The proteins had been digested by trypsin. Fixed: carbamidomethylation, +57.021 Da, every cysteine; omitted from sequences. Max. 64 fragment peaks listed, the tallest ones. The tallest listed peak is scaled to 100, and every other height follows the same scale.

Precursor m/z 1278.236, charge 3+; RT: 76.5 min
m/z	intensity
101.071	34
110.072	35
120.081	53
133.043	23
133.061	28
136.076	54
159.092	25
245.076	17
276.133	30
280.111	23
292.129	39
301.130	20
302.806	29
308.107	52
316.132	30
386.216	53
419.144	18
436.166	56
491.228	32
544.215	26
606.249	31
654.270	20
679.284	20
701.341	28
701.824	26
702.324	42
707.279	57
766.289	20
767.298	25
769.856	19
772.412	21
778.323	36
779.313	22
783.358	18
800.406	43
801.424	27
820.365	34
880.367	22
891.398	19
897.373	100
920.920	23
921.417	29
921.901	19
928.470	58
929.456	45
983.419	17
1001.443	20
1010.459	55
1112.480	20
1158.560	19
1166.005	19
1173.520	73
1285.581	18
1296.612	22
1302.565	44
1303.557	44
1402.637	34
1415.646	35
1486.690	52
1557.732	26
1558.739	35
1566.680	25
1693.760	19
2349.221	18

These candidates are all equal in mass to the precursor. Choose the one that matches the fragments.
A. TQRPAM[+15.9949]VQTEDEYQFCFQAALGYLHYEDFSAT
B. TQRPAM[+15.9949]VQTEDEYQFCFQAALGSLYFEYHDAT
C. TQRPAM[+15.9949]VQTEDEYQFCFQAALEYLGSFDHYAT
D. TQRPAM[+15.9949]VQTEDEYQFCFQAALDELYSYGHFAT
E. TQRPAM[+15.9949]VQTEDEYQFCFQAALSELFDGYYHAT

C.

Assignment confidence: firm
Peaks accounted for: 491.228 [y4]; 606.249 [y5 +D]; 897.373 [y8 +GSF]; 1010.459 [y9 +L]; 1173.520 [y10 +Y]; 1302.565 [y11 +E]; 1415.646 [y12 +L]; 1486.690 [y13 +A]; 1557.732 [y14 +A]; 1566.680 [y26 2+]; 386.216 [b3 +TQR]; 701.341 [b6 +PAM[+15.9949]]; 800.406 [b7 +V]; 928.470 [b8 +Q]; 1158.560 [b10 +TE]; 1402.637 [b12 +DE]; 701.824 [b12 2+]; 783.358 [b13 2+ +Y]; 1693.760 [b14 +Q]; 920.920 [b15 2+ +F]; 772.412 [a7]; 245.076 [internal ED]; 276.133 [internal QF]; 280.111 [internal FC-CO]; 292.129 [internal YQ]; 301.130 [internal HY]; 308.107 [internal FC]; 316.132 [internal PAM[+15.9949]]; 436.166 [internal QFC]; 101.071 [imm. Q]; 110.072 [imm. H]; 120.081 [imm. F]; 133.043 [imm. C(cam)]; 136.076 [imm. Y]; 702.324 [b12 2+ isotope]; 921.417 [b15 2+ isotope]; 1558.739 [y14 isotope]